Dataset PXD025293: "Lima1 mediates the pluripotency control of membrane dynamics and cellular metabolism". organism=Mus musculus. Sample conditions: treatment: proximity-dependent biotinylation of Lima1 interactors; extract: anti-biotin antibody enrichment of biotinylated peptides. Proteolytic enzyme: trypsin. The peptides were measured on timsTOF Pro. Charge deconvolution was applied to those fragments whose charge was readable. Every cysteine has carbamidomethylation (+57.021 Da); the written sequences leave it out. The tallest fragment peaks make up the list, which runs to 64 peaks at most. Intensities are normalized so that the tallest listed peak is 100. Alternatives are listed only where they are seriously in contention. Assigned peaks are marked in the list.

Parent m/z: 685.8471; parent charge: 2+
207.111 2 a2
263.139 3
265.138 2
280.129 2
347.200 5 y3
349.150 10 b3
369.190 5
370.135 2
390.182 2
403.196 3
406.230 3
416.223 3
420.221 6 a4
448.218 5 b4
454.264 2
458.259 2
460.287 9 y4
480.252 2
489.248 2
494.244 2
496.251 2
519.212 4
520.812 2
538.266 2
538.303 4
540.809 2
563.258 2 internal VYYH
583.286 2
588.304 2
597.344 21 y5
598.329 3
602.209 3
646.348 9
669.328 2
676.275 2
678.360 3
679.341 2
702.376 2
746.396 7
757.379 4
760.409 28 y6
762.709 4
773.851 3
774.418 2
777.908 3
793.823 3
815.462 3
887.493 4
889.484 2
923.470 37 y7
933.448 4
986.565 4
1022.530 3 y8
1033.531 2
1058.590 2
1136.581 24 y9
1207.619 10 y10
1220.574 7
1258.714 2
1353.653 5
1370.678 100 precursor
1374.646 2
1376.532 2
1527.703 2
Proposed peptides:
1. YANVYYHITAR - 99%
Error: +1.3 ppm
Explained intensity: 63%
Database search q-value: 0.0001
Measured neutral mass: 1369.680 Da